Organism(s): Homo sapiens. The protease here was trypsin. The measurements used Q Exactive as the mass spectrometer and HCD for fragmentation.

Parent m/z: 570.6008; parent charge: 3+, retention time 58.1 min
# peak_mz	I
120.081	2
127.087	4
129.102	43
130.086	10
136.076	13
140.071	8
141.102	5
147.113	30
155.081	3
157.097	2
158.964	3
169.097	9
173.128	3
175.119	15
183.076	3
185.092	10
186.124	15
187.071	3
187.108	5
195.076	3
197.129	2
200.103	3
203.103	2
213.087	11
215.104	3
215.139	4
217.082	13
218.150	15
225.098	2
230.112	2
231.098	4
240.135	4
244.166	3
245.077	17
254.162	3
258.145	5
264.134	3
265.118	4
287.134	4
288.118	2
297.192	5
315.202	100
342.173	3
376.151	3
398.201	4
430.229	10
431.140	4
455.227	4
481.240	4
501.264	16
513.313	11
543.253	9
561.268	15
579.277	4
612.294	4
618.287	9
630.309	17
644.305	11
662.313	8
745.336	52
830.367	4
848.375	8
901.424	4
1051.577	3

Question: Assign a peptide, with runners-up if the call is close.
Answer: ETGKYTEGVDEADPAK
How sure: confident, 99%
Competing matches: n/a

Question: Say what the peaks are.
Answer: y1 147.113; y2 218.150; y3 315.202; y4 430.229; y5 501.264; y6 630.309; y7 745.336; y9 901.424; b2 231.098; b3 288.118; b5 579.277; y1-H2O 129.102; y1-NH3 130.086; y3-H2O 297.192; y6-H2O 612.294; b2-H2O 213.087; b4-H2O 398.201; b5-H2O 561.268; b6-H2O 662.313; b8-H2O 848.375; a2 203.103; internal PA-CO 141.102; internal GV 157.097; internal PA 169.097; internal GK 186.124; internal EG 187.071; internal VD-CO 187.108; internal VD 215.104; internal DE-CO 217.082; internal DE 245.077; internal YT 265.118; internal DEAD 431.140; imm Y 136.076

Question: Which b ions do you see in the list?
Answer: b2, b3 and b5.

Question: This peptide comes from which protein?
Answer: Interferon regulatory factor 5 (IRF5, Q13568), residues 70 to 85.